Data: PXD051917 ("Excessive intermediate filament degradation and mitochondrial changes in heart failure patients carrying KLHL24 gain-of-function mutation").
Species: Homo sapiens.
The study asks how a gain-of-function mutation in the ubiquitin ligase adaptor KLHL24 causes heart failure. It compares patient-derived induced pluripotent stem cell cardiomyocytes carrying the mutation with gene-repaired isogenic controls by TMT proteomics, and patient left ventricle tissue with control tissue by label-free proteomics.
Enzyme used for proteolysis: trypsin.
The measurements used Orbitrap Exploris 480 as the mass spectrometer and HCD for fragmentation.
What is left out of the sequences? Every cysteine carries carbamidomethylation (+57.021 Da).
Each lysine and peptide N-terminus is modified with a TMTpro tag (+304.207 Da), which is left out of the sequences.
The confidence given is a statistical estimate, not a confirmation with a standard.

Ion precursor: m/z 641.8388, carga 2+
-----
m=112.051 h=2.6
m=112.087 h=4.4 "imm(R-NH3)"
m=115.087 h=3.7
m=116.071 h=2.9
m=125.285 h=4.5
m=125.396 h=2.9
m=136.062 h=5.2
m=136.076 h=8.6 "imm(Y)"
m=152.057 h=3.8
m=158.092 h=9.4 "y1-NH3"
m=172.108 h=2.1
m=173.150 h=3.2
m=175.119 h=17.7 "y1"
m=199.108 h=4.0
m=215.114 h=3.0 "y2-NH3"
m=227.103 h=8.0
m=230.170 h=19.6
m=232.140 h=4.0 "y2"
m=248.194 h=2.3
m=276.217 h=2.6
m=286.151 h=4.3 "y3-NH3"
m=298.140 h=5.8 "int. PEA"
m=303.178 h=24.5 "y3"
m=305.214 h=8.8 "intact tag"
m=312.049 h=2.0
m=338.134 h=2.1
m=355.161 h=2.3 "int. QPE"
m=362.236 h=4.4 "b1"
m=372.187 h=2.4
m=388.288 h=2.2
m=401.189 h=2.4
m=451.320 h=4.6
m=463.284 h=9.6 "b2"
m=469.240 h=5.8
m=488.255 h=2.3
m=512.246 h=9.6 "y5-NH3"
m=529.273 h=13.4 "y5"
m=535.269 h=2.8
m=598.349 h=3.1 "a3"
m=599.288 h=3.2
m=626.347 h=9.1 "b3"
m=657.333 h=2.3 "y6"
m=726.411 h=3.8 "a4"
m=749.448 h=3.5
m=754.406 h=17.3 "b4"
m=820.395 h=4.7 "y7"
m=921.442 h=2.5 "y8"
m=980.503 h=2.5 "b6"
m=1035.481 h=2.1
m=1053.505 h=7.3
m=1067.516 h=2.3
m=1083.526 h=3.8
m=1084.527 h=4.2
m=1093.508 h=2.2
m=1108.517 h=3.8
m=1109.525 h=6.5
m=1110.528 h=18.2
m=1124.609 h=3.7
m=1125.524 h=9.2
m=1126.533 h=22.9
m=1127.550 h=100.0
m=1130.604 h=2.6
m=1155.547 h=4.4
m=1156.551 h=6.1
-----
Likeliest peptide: GTYQPEAGR, firm
Chemical formula: C49[13C]7H88N14[15N]2O18
Precursor error: -0.6 ppm
Explained intensity: 37%
Cleavages seen: 7 of 8
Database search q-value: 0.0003
From protein: Signal peptide, CUB and EGF-like domain-containing protein 3 (SCUBE3, Q8IX30)
Protein positions: 712-720